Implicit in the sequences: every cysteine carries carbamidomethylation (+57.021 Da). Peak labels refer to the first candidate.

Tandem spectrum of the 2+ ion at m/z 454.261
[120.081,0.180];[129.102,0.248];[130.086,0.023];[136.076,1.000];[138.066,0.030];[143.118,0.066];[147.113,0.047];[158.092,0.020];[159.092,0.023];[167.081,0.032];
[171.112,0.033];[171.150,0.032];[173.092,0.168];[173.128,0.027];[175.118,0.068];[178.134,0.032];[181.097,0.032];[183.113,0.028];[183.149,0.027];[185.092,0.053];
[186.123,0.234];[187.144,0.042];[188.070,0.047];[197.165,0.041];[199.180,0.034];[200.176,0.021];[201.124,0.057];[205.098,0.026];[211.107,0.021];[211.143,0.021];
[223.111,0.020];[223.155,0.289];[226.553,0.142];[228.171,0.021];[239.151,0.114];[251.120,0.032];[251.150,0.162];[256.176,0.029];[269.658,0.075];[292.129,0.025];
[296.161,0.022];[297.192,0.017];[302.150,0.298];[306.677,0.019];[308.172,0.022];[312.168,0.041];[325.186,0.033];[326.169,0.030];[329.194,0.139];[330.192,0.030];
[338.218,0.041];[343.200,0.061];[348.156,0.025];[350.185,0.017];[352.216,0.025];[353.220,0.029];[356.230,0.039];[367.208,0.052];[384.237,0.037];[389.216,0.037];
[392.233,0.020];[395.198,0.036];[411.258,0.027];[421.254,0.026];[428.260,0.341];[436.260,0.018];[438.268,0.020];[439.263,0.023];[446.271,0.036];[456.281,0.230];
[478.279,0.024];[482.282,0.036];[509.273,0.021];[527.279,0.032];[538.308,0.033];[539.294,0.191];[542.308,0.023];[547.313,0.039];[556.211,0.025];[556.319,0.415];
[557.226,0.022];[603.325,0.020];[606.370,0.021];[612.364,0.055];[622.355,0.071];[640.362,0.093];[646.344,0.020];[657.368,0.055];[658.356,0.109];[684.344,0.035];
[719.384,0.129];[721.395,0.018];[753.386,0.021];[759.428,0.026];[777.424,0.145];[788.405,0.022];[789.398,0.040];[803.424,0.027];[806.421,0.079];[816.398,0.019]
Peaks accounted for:
205.098 → y1
302.150 → y2
657.368 → y6
329.194 → y6^2+
251.150 → b2
308.172 → b3
421.254 → b4
478.279 → b5
606.370 → b6
352.216 → b7^2+
223.155 → a2
159.092 → immonium W
Possible peptides:
- HIGIGKPW - about even

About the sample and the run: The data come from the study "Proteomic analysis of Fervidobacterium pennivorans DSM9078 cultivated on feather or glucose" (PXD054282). The sample under study is from Fervidobacterium pennivorans DSM 9078. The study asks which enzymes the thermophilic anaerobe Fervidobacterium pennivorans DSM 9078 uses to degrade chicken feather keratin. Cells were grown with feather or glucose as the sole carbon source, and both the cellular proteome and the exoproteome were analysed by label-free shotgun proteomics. Recorded for this sample: strain: DSM 9078; genome: CP003260. Digest: trypsin. Spectra were acquired on Orbitrap Exploris 480.